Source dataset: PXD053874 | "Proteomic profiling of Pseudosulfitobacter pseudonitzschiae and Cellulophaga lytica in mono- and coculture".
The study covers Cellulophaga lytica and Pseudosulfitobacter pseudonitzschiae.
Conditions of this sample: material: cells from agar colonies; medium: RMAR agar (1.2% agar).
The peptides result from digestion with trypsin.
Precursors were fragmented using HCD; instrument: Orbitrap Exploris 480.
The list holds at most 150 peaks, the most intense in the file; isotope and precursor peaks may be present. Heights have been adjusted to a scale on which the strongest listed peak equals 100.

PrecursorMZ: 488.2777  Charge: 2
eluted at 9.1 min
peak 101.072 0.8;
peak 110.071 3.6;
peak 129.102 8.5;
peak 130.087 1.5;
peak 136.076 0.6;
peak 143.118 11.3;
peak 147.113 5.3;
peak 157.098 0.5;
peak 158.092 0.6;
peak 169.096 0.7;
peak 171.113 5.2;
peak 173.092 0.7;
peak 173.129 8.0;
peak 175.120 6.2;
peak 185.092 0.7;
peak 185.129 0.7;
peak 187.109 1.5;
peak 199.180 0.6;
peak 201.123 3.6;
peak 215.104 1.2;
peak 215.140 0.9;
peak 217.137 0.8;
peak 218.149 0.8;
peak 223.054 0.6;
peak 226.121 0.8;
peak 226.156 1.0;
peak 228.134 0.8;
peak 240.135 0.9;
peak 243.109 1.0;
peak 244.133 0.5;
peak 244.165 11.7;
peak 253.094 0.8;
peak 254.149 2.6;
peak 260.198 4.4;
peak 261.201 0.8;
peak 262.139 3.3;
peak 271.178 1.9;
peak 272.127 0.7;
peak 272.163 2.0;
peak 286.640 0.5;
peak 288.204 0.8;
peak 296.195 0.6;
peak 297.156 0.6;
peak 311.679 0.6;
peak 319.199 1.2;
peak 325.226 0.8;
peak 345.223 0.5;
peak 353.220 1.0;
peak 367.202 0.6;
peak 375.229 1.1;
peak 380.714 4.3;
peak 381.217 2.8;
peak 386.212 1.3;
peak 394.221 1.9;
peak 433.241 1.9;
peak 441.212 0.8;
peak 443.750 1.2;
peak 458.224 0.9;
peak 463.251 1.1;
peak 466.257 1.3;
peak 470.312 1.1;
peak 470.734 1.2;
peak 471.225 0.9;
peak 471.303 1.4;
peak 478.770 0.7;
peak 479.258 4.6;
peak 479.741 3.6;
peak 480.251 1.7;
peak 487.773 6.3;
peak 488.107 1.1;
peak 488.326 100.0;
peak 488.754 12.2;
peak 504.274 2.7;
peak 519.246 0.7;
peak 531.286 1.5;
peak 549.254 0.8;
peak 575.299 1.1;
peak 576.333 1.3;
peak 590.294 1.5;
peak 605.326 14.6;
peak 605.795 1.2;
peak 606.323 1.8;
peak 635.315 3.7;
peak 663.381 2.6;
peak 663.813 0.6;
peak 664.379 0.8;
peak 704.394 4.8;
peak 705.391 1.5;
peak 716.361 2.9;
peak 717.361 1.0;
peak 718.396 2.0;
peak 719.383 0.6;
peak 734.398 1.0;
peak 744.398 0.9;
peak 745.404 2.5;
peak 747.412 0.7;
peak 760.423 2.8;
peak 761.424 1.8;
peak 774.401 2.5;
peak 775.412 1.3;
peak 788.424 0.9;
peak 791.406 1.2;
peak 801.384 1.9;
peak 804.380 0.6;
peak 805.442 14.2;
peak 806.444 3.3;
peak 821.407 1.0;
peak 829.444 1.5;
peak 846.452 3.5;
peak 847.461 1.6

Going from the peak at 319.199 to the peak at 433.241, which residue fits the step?
The difference is 114.042, which corresponds to asparagine (N), residue mass 114.043.

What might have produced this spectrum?
AVTVTANTAK
Chance of being right: 99%
Alternative assignments: none

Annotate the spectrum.
y1-H2O: 129.102
y1-NH3: 130.087
a2: 143.118
y1: 147.113
b2: 171.113
TA internal: 173.092
y2-NH3: 201.123
y2: 218.149
y5-NH3 2+: 244.133
a3: 244.165
b3-H2O: 254.149
b3: 272.163
y3: 319.199
b4-H2O: 353.220
y8-H2O 2+: 394.221
y4: 433.241
y9-H2O 2+: 443.750
y5: 504.274
y6: 605.326
y6 13C: 606.323
y7: 704.394
y7 13C: 705.391
y8-NH3: 788.424
y8: 805.442
y8 13C: 806.444
b9: 829.444